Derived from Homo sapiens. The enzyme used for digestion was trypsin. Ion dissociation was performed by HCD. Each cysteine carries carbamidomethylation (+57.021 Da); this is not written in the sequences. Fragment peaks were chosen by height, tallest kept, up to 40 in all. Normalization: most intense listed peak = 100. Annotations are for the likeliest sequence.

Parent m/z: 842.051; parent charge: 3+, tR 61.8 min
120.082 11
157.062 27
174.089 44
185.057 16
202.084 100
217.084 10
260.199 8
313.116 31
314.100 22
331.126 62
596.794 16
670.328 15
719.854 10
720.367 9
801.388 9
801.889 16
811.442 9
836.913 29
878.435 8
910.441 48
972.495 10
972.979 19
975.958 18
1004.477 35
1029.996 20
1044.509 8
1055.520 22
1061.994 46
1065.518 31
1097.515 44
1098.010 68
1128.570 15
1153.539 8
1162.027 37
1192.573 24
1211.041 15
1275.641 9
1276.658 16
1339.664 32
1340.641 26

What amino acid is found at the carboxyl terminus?
Lysine, K.

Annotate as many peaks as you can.
mz,ion
260.20,y2
811.44,y7
1055.52,y9
1192.57,y10
596.79,y10^2+
1339.66,y11
670.33,y11^2+
719.85,y12^2+
801.39,y13^2+
836.91,y14^2+
910.44,y15^2+
975.96,y16^2+
1004.48,y17^2+
1061.99,y18^2+
1097.52,y19^2+
1162.03,y20^2+
202.08,b2
331.13,b3
1128.57,y10-CH4SO
1275.64,y11-CH4SO
1030.00,y18-CH4SO^2+
1065.52,y19-CH4SO^2+
1153.54,y20-NH3^2+
185.06,b2-NH3
313.12,b3-H2O
314.10,b3-NH3
174.09,a2
217.08,int(SE)
120.08,imm. F
801.89,y13^2+ M+1
1098.01,y19^2+ M+1

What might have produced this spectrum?
NSEADGMFAYVFHDEFVASM(ox)IK, near certain

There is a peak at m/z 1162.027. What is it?
What appears at m/z 1162.027 is y20^2+, namely the last 20 residues (EADGMFAYVFHDEFVASMIK), charge 2+.

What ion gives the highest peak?
m/z 202.084 is labelled b2, which refers to the first 2 residues (NS), charge 1+.

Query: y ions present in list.
y2, y7, y9, y10, y11, y12, y13, y14, y15, y16, y17, y18, y19 and y20.

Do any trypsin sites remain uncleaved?
Zero.